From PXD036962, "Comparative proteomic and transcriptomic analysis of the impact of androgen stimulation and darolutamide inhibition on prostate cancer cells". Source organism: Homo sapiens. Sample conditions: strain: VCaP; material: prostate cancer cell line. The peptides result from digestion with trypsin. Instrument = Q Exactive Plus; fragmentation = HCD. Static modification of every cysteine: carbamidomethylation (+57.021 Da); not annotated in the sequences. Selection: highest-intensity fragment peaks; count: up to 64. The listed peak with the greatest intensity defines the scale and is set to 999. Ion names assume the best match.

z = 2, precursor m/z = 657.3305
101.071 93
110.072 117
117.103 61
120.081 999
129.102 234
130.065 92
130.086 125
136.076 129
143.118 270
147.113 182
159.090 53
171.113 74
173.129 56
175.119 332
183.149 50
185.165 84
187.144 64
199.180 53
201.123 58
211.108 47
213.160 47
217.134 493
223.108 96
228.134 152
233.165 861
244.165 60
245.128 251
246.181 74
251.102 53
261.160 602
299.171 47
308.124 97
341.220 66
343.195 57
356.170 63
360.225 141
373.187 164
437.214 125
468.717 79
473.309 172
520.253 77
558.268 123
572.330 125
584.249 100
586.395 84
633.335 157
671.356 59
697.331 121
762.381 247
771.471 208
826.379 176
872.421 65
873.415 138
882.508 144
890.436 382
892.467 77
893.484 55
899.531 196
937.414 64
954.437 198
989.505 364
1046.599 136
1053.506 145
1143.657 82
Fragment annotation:
y1+ +R: 175.119
y3+ +FD: 437.214
y4+ +M[Oxidation]: 584.249
y5+ +I: 697.331
y6+ +E: 826.379
y7+ +Q: 954.437
y8+ +V: 1053.506
b2+ +FL: 261.160
b3+ +V: 360.225
y4-CH4SO+: 520.253
y5-CH4SO+: 633.335
y6-CH4SO+: 762.381
y7-CH4SO+: 890.436
y7-NH3+: 937.414
y7-H2O++: 468.717
y8-CH4SO+: 989.505
a2+: 233.165
internal-LVQ: 341.220
Imm-Q: 101.071
Imm-F: 120.081
Peptide call: FLVQEIM[Oxidation]FDR (99%)
Modified residues: oxidation on M7
Intensity explained: 51%
Cleavages seen: 7 of 9
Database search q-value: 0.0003
From protein: Condensin-2 complex subunit D3 (NCAPD3, P42695)
Residues: 443-452
Order taken from the database: F1-L2, F8-D9